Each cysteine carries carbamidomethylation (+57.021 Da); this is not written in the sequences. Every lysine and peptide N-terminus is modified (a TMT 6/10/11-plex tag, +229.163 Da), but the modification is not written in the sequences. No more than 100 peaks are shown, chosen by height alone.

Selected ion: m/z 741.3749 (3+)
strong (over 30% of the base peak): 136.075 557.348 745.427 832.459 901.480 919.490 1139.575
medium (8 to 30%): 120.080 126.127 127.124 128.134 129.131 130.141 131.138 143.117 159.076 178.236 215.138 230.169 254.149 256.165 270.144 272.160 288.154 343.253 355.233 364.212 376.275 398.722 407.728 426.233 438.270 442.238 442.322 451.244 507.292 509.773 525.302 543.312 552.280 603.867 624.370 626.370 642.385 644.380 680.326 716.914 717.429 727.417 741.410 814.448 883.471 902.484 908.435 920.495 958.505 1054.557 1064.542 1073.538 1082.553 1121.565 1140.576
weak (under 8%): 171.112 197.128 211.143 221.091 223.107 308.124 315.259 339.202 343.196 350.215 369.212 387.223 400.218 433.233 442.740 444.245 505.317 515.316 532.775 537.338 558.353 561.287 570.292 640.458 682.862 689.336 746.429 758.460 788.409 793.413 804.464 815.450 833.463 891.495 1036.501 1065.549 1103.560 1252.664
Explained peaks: y4 (552.280); y5 +H (689.336); y6 +V (788.409); y7 +I (901.480); y7^2 (451.244); y8 +G (958.505); y9 +D (1073.538); b4 (680.326); b5 +I (793.413); b6 +D (908.435); b7 +Q (1036.501); y7-18 (883.471); y7-18^2 (442.238); imm. F (120.080); tag ion (230.169); reporter ion (126.127); reporter ion (127.124); reporter ion (128.134); reporter ion (129.131); reporter ion (130.141); reporter ion (131.138); y7-18^2 13C (442.740); y7 13C (902.484)
Proposed sequence: MN(deam)GFIDQIDGIVHFETR 0.90
Elemental formula: C96[13C]4H153N24[15N]O30S; Theoretical neutral mass: 2221.1040 Da; Precursor mass error: -0.5 ppm; Bond coverage: 10 of 16; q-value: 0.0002; Protein match: COP9 signalosome complex subunit 4 (COPS4, A0ABI7Y5P5); Residues: 348-364; Protein's organism: Felis catus; Measured neutral mass: 2221.103 Da

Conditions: Sample organism: Felis catus. Tissue bead-beaten in RIPA, spiked with beta-lactoglobulin, reduced, alkylated, acetone precipitated, trypsin/Lys-C digested, TMT 6-plex labelled, pooled, RP and SCX cleaned; nanoLC-MS/MS on Orbitrap Fusion Lumos, three injections per TMT set. Experimental condition: material: kidney cortex. Cleavage enzyme: trypsin. The spectra were recorded on Orbitrap Fusion Lumos.